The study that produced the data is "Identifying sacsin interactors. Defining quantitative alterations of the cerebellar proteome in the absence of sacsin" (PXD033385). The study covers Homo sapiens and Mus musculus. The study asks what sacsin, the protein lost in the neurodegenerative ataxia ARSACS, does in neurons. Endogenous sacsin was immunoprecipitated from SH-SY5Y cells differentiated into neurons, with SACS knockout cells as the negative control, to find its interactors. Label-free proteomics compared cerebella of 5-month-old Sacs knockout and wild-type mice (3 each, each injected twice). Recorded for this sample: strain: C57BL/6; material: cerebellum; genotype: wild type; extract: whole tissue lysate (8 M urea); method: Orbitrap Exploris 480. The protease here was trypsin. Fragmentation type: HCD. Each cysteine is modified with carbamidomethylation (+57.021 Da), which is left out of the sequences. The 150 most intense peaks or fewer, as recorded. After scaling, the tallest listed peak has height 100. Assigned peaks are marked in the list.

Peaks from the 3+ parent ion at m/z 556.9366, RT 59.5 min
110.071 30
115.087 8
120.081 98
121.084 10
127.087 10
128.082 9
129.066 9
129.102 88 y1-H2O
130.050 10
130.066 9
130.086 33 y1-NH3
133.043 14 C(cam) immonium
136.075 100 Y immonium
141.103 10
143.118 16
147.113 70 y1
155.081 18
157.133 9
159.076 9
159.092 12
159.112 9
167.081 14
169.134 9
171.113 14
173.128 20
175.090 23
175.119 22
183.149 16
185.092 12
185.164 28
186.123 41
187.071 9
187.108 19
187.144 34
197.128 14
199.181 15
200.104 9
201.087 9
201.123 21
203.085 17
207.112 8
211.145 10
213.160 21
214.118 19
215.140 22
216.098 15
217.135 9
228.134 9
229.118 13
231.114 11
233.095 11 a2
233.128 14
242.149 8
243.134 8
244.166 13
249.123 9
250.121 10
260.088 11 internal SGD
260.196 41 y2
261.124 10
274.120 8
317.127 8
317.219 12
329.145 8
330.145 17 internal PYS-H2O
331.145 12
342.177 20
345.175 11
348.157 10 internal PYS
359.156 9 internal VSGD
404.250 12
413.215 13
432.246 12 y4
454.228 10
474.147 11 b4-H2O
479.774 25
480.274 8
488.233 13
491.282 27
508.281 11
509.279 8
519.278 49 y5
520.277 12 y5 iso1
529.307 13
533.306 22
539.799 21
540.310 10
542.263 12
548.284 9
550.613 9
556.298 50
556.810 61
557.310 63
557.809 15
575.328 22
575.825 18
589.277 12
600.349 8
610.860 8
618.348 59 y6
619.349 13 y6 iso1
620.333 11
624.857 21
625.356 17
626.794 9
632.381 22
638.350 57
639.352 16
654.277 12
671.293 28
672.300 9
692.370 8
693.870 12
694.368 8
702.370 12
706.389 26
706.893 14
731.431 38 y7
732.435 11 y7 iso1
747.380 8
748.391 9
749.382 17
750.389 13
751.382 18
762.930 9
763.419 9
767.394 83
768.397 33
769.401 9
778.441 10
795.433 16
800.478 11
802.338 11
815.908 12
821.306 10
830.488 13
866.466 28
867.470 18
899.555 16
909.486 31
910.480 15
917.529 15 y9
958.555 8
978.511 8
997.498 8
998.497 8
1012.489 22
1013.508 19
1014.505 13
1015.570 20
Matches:
1. EMACPYSVLVSGDIK (99%)
Molecular formula: C72H117N17O24S2
Error: -1.1 ppm
Matched intensity: 22%
Cleavages seen: 7 of 14
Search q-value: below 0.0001
Protein's organism: Mus musculus
Neutral mass: 1667.788 Da
Further peaks fit a co-eluting peptide: NVQAEEMVEFSSGLK, charge 3, m/z 556.60; its peaks: b2 214.12, y3 317.22, b3 342.18, y4 404.25, b4 413.22, y5 491.28, y6 638.35, y7 767.39, b7 802.34, y8 866.47, y9 997.50